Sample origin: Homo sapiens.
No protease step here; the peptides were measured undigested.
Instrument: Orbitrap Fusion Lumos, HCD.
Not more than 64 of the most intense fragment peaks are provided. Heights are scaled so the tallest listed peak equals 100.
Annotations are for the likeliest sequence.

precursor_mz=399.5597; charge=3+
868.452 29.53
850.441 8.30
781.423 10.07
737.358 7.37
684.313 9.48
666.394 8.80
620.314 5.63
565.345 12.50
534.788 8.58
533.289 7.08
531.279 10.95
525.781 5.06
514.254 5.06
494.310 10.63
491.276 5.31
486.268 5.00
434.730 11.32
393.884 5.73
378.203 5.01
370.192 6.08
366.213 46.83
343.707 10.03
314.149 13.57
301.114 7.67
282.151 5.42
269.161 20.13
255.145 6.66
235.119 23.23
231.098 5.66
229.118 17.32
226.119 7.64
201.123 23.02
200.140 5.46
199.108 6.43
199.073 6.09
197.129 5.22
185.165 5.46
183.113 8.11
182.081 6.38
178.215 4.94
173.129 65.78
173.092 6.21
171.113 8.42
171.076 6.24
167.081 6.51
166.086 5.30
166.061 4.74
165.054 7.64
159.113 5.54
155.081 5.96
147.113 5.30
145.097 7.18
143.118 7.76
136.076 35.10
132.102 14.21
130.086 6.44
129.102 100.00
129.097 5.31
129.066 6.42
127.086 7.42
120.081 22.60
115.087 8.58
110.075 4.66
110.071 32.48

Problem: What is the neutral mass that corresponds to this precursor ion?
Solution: M = (m/z − 1.00728) × 3 = 1195.657 Da.

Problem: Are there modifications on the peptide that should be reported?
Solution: No, nothing to report.

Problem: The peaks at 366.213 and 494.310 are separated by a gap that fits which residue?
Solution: It works out to 128.097, which fits lysine (K) (residue mass 128.095).

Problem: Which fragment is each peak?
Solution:
110.07,immonium H
132.10,y1
199.11,b2-NH3
269.16,y2
366.21,y3
393.88,precursor-NH3+++
434.73,y8++
491.28,y9++
494.31,y4
514.25,b5-NH3
525.78,y10-H2O++
531.28,b5
533.29,b10++
534.79,y10++
565.35,y5
666.39,y6
781.42,y7
850.44,y8-H2O
868.45,y8

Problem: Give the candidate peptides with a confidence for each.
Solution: KSLSDTAKPHI, very strong, 99%

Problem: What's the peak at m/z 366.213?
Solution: The ion observed at m/z 366.213 is y3. It represents the last 3 residues (PHI), charge 1+.

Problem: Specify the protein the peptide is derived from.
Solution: Krueppel-like factor 10 (KLF10, Q13118), residues 120 to 130.

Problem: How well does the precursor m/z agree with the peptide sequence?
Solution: The expected m/z is 399.5593, making the error +1.0 ppm.

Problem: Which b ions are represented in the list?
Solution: b5 and b10.